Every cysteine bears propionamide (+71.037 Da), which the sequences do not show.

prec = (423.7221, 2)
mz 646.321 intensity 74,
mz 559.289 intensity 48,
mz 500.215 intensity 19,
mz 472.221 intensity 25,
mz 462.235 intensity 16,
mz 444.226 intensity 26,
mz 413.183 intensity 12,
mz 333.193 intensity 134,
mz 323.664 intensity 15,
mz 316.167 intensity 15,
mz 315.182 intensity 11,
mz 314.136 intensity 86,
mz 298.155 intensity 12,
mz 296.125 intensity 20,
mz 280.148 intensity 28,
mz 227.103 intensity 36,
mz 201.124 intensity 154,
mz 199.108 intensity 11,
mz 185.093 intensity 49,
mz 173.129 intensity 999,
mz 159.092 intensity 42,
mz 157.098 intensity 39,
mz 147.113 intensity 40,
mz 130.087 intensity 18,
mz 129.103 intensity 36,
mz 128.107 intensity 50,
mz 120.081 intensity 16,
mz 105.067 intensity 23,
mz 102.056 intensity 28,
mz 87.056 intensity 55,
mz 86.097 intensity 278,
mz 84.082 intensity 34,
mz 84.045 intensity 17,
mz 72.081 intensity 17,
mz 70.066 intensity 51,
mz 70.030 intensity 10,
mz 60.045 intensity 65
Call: SISPEWK, almost certain, 99%
Calculated monoisotopic mass: 845.4283 Da | Protein's organism: Homo sapiens | Neutral mass: 845.430 Da | Order not fixed by the main ion series: S1-I2
Explained peaks:
m/z 173.129: a2
m/z 86.097: imm L/I
m/z 201.124: b2
m/z 333.193: y2
m/z 314.136: SPE internal
m/z 646.321: y5
m/z 60.045: a1
m/z 70.066: imm P
m/z 185.093: SP internal
m/z 559.289: y4
m/z 159.092: imm W
m/z 147.113: y1
m/z 157.098: SP-CO internal
m/z 227.103: PE internal
m/z 129.103: y1-H2O
m/z 84.082: imm K-NH3
m/z 102.056: imm E
m/z 280.148: y4²⁺
m/z 444.226: y3-H2O
m/z 296.125: SPE-H2O internal
m/z 500.215: SPEW internal
m/z 130.087: y1-NH3
m/z 84.045: imm E-H2O
m/z 462.235: y3
m/z 316.167: y2-NH3
m/z 323.664: y5²⁺
m/z 413.183: PEW internal
m/z 199.108: PE-CO internal
m/z 315.182: y2-H2O

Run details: Material from Homo sapiens was analysed. Conditions of this sample: material: primary hepatic stellate cells; treatment: vehicle (PBS); time: 1 h; extract: anti-His tag co-immunoprecipitation. Enzyme: trypsin. Instrument: Orbitrap Fusion; fragmentation: HCD.